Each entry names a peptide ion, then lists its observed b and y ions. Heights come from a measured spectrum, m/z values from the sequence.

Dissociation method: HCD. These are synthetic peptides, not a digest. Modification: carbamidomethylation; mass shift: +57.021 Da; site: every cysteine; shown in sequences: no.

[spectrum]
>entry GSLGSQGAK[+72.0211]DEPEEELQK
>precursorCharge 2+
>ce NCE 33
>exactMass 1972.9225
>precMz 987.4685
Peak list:
(147.113 | 113) y1 / (258.145 | 264) b3 / (275.171 | 185) y2 / (315.166 | 100) b4 / (388.255 | 205) y3 / (517.298 | 216) y4
(646.341 | 121) y5 / (872.436 | 1000) y7 / (915.442 | 74) y16^2 / (1001.479 | 265) y8 / (1116.505 | 581) y9 / (1316.622 | 245) y10
(1387.659 | 145) y11 / (1444.680 | 510) y12 / (1716.792 | 86) y15

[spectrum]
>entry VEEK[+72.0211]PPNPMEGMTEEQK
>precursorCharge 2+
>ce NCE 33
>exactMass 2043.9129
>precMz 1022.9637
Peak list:
(147.113 | 81) y1 / (229.118 | 291) b2 / (275.171 | 94) y2 / (358.161 | 121) b3 / (533.257 | 73) y4 / (558.277 | 80) b4
(590.255 | 46) y10^2 / (634.304 | 86) y5 / (695.802 | 60) y12^2 / (744.329 | 885) y13^2 / (765.345 | 34) y6 / (822.366 | 182) y7
(866.425 | 30) b7 / (951.409 | 85) y8 / (963.478 | 89) b8 / (1082.449 | 70) y9 / (1179.502 | 523) y10 / (1293.545 | 147) y11
(1390.598 | 272) y12 / (1487.651 | 1000) y13

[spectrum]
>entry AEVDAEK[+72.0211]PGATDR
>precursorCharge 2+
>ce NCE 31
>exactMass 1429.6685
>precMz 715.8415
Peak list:
(175.119 | 550) y1 / (201.087 | 536) b2 / (290.146 | 36) y2 / (300.155 | 156) b3 / (308.656 | 15) y6^2 / (391.194 | 62) y3
(408.714 | 21) y7^2 / (415.182 | 119) b4 / (462.231 | 36) y4 / (473.235 | 29) y8^2 / (485.230 | 101) b9^2 / (519.252 | 58) y5
(615.802 | 7) y11^2 / (616.305 | 1000) y6 / (680.323 | 7) y12^2 / (815.378 | 20) b7 / (816.421 | 184) y7 / (945.464 | 218) y8
(1016.501 | 194) y9 / (1131.528 | 261) y10 / (1230.596 | 66) y11

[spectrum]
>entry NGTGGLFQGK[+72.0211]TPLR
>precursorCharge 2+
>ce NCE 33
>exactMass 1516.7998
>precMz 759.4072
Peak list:
(172.072 | 109) b2 / (175.119 | 446) y1 / (273.119 | 96) b3 / (288.203 | 40) y2 / (385.256 | 323) y3 / (387.162 | 35) b5
(486.303 | 214) y4 / (500.246 | 30) b6 / (509.788 | 20) y8^2 / (647.315 | 28) b7 / (686.420 | 63) y5 / (743.441 | 802) y6
(871.500 | 677) y7 / (1018.568 | 1000) y8 / (1131.652 | 176) y9 / (1188.674 | 299) y10 / (1245.695 | 617) y11 / (1346.743 | 59) y12